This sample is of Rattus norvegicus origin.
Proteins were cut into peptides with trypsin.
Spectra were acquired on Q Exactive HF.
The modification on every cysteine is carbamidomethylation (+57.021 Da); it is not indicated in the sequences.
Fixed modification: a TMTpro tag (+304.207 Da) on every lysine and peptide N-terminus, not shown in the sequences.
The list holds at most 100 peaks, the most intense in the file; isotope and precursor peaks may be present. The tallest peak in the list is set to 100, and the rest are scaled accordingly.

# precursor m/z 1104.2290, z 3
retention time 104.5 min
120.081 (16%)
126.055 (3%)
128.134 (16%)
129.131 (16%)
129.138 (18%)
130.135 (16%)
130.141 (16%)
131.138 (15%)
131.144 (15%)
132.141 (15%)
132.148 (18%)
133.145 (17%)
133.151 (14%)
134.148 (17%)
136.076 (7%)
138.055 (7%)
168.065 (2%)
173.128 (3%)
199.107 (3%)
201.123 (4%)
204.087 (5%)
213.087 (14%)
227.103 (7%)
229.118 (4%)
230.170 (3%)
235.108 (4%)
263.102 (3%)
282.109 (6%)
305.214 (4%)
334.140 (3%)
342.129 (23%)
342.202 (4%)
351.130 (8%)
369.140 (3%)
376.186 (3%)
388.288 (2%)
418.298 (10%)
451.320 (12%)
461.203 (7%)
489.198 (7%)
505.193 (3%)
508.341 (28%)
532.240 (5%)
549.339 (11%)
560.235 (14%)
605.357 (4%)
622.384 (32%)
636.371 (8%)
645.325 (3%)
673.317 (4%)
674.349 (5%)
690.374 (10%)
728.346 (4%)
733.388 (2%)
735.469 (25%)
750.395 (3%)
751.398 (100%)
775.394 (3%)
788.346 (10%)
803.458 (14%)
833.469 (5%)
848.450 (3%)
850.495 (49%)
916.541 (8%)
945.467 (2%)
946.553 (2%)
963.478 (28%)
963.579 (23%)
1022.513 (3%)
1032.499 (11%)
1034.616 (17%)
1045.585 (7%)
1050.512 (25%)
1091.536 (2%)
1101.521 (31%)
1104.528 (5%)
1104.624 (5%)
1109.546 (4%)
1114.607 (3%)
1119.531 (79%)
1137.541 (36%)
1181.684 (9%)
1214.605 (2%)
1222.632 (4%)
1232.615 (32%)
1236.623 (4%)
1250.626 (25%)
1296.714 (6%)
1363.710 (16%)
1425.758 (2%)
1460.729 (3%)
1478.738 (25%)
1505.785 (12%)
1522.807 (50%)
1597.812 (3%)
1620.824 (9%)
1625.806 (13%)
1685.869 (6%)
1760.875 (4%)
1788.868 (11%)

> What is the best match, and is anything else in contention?
LMSDPDSSIIDFYPEDFAIDLNGK (confidence 99%)

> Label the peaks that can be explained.
751.398: b4 | 1119.531: b8-18 | 1522.807: y11 | 850.495: y5 | 1137.541: b8 | 622.384: y3 | 1232.615: b9-18 | 508.341: y2 | 963.478: b6 | 1478.738: b11 | 1050.512: b7 | 735.469: y4 | 1250.626: b9 | 342.129: internal PED | 963.579: y6 | 132.148: tag reporter | 129.138: tag reporter | 134.148: tag reporter | 1034.616: y7 | 133.145: tag reporter | 129.131: tag reporter | 120.081: Imm-F | 1363.710: b10 | 128.134: tag reporter | 130.135: tag reporter | 130.141: tag reporter | 132.141: tag reporter | 131.144: tag reporter | 131.138: tag reporter | 560.235: internal PEDFA | 213.087: internal DP | 133.151: tag reporter | 1625.806: b12 | 1505.785: y11-17 | 451.320: y1 | 1032.499: b7-18 | 1788.868: b13 | 549.339: b2 | 418.298: b1 | 1181.684: y8 | 636.371: b3 | 136.076: Imm-Y | 489.198: internal PEDF | 227.103: internal PE | 1296.714: y9 | 1685.869: y12 | 833.469: y5-17 | 305.214: intact tag | 342.202: internal IID | 201.123: internal SI | 1222.632: a9 | 1109.546: a8 | 673.317: internal PEDFAI | 235.108: internal DF-28 | 229.118: internal ID | 1760.875: a13 | 605.357: y3-17 | 173.128: internal SI-28 | 505.193: internal YPED | 1460.729: b11-18 | 334.140: internal DFA | 1597.812: a12 | 199.107: internal PE-28 | 263.102: internal DF | 1022.513: y15-17^2 | 848.450: b5 | 376.186: internal IDF | 946.553: y6-17 | 733.388: b4-18 | 1425.758: y10 | 945.467: b6-18

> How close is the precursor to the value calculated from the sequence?
m/z calculated: 1104.2277. Resulting error: +1.2 ppm.

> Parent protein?
5'-3' exoribonuclease (Xrn2, A6K799), residues 617 to 640 (not unique: other genes encoding it, 1).

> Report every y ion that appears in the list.
y1, y2, y3, y4, y5, y6, y7, y8, y9, y10, y11 and y12.